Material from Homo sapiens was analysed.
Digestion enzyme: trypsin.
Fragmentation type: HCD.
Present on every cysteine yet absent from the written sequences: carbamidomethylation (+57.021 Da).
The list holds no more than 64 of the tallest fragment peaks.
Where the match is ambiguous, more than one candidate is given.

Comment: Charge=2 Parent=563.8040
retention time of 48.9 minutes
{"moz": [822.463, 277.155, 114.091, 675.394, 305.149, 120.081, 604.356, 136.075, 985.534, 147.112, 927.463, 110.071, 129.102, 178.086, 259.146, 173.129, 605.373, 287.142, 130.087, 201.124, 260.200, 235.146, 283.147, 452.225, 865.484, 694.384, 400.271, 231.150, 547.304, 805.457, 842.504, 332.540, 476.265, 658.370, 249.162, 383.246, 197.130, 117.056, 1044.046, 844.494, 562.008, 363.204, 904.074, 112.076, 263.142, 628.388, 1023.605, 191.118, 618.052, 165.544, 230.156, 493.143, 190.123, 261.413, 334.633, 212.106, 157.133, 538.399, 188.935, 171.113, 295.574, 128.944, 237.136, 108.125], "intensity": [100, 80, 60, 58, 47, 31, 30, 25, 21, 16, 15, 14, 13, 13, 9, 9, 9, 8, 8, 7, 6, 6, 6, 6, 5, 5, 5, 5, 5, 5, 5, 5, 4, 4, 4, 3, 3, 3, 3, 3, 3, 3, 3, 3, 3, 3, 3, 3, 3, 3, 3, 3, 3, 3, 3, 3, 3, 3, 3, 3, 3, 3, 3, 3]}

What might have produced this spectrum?
(+42.01)-VYFAGFPRK
Confidence in the match: 99%

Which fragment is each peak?
ion	m/z
y1 +K	147.112
y3 +PR	400.271
y5 +GF	604.356
y6 +A	675.394
y7 +F	822.463
y8 +Y	985.534
b2 +(+42.01)-VY	305.149
b3 +F	452.225
y1-H2O	129.102
y1-NH3	130.087
y3-NH3	383.246
y6-NH3	658.370
b2-H2O	287.142
a1	114.091
a2	277.155
immonium F	120.081
immonium Y	136.075

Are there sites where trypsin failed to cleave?
The sequence shows 1: after R8.